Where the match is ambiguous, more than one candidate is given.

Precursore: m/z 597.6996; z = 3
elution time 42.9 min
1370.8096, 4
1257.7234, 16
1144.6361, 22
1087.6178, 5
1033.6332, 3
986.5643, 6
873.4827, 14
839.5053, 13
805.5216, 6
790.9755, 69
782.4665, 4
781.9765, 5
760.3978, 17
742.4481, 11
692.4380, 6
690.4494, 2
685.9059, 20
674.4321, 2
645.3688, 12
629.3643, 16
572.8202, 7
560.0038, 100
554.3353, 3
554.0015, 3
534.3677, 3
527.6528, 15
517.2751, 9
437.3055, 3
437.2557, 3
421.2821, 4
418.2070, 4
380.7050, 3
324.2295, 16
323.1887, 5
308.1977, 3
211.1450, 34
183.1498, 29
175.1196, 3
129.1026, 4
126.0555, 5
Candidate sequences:
1. IPPLILGTILDKVNER	very strong, 99%
Modified residues: none; Formula: C82H143N21O23; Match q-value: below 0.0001; Protein: Proteasome-activating nucleotidase (pan, Q6LWR0); Protein positions: 67-82
Fragment ions:
175.1196,y1
183.1498,a2
211.1450,b2
308.1977,b3
323.1887,y5(2+)
324.2295,int. PLI
380.7050,y6(2+)
418.2070,y3
421.2821,b4
517.2751,y4
527.6528,y14(3+)
534.3677,b5
560.0038,y15(3+)
572.8202,y10(2+)
629.3643,y11(2+)
645.3688,y5
685.9059,y12(2+)
742.4481,y13(2+)
760.3978,y6
781.9765,y14-18(2+)
782.4665,y14-17(2+)
790.9755,y14(2+)
805.5216,b8
839.5053,y15(2+)
873.4827,y7
986.5643,y8
1087.6178,y9
1144.6361,y10
1257.7234,y11
1370.8096,y12

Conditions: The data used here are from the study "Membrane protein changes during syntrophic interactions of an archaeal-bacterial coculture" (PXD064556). Species listed for the study: Nitratidesulfovibrio vulgaris str. Hildenborough and Methanococcus maripaludis S2. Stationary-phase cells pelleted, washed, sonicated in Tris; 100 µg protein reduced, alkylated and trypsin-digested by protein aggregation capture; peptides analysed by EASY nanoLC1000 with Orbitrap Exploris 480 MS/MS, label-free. Sample details: material: whole cells; medium: CCMA medium, anaerobic, 37 °C; time: stationary phase. The sample was digested using trypsin. Fragmentation by HCD; spectra measured on Orbitrap Exploris 480.